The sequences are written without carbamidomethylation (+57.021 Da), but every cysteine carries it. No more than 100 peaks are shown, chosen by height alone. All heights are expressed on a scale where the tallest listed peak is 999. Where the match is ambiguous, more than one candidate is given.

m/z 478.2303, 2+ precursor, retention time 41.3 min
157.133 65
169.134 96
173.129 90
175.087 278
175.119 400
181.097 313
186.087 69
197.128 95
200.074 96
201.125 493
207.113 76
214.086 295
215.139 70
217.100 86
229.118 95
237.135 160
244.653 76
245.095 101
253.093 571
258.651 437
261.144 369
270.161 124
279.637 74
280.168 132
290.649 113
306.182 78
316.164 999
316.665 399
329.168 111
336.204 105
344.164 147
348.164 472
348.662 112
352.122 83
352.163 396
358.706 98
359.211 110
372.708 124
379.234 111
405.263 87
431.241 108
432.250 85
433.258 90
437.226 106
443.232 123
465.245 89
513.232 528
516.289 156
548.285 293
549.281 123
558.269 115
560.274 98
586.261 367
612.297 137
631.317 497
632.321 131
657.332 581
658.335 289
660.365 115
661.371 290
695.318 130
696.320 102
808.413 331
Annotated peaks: 261.144 y2 +LE, 513.232 y4 +HD, 612.297 y5 +V, 245.095 b2 +M[Oxidation]P, 344.164 b3 +V, 443.232 b4 +V, 290.649 b5^2+ +H, 695.318 b6 +D, 348.164 b6^2+, 181.097 b2-64, 280.168 b3-64, 379.234 b4-64, 516.289 b5-64, 631.317 b6-64, 217.100 a2, 336.204 int(VVH), 352.163 int(VHD), 433.258 int(PVVH), 465.245 int(VHDL), 548.285 int(PVVHD), 661.371 int(PVVHDL), 348.662 b6^2+ isotope, 632.321 b6-64 isotope, 696.320 b6 isotope
Candidate: M[Oxidation]PVVHDLE - 0.99
Formula: C41H66N10O14S
Precursor mass error: -2.1 ppm
Explained intensity: 38%
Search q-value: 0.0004
Measured neutral mass: 954.446 Da
Order not shown by the fragments: M1-P2, L7-E8

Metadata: Experimental condition: organism: Thalassiosira pseudonana; strain: CCMP1335; material: whole cells; treatment: cobalt added (no zinc); time: log phase; medium: EDTA-buffered trace metal seawater medium. Enzymatic digestion was performed using trypsin. Mass spectrometer used: Q Exactive.